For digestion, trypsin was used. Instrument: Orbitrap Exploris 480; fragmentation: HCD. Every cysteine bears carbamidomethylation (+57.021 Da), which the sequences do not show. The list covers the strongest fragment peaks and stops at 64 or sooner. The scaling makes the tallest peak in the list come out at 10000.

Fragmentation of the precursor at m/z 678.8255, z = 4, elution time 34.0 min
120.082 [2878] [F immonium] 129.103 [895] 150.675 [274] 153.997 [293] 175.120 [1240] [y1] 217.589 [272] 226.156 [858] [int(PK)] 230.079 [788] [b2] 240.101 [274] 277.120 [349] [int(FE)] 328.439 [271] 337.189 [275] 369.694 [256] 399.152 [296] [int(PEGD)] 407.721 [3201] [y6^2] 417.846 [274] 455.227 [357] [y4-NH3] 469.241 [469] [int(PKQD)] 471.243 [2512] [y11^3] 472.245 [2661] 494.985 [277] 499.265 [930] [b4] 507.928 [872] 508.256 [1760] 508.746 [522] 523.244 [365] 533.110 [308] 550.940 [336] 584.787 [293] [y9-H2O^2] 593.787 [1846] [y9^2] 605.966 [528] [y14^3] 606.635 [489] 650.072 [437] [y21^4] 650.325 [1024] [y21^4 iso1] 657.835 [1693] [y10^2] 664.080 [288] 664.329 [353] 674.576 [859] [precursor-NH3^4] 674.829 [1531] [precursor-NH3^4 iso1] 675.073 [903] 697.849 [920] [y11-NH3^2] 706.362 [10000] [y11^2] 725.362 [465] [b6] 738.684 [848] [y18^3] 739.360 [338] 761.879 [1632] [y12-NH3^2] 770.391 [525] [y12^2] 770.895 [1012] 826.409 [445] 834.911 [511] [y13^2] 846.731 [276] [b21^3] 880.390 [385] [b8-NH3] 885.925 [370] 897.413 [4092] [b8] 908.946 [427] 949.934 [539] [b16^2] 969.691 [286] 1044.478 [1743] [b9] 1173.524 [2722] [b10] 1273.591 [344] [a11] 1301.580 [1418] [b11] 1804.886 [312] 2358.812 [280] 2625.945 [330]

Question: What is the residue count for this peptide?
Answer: Residue count: 22.

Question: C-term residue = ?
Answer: Arginine, symbol R.

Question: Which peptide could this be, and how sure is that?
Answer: DNLRPEGDFEQPKQDEWRPAER
Probability correct: 0.99
Also possible: nothing close